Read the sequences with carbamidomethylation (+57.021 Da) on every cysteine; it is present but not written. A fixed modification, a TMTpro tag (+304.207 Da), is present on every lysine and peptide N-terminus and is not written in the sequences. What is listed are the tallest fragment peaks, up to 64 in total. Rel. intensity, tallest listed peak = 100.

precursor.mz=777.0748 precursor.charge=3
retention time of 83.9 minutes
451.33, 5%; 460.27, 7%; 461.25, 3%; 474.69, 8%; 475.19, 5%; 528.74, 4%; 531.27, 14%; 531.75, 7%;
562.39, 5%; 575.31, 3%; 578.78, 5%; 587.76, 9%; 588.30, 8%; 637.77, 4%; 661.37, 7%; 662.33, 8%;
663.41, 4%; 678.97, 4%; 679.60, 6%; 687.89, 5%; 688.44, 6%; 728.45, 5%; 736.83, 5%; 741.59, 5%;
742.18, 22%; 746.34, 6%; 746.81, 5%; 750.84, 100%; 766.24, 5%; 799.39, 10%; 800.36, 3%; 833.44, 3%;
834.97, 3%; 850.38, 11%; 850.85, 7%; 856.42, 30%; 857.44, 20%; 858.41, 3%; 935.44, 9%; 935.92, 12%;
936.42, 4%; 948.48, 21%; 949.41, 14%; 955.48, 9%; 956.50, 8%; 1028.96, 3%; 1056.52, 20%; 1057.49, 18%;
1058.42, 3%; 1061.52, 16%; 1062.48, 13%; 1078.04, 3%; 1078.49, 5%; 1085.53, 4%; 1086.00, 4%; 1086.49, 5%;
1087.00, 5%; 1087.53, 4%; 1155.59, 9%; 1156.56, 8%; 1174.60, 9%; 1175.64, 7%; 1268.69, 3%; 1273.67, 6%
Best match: EQVGDDLLVTVGHSDWVR (confidence 99%)
Formula: C96[13C]7H162N26[15N]2O33
Error: -0.4 ppm
Bonds covered: 13 of 17
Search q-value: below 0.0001
Organism: Streptomyces formicae
Neutral mass: 2328.203 Da
Residues whose order the peaks leave open: E1-Q2, G4-D5, D6-L7, W16-V17
Interpreted peaks:
  460.27 y3
  575.31 y4
  662.33 y5
  799.39 y6
  856.42 y7
  955.48 y8
  1056.52 y9
  528.74 y9²⁺
  1155.59 y10
  1268.69 y11
  562.39 b2
  661.37 b3
  833.44 b5
  1061.52 b7
  1174.60 b8
  1273.67 b9
  687.89 b10²⁺
  935.92 b15²⁺
  1078.04 b17²⁺
  728.45 b11-H2O²⁺
  948.48 b6 or y17²⁺
  461.25 y3 M+1
  663.41 y5 M+1
  800.36 y6 M+1
  857.44 y7 M+1
  1062.48 b7 M+1
  1156.56 y10 M+1
  1175.64 b8 M+1

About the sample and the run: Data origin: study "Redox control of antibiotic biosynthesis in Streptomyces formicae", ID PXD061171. Derived from Streptomyces formicae. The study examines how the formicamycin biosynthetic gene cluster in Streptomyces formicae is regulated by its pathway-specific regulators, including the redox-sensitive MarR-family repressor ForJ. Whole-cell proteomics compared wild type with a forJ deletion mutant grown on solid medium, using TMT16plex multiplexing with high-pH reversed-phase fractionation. Enzyme: trypsin. Mass spectrometer: Orbitrap Eclipse. Fragmentation method: CID. Fragment masses are of low resolution, good to about 0.5 m/z.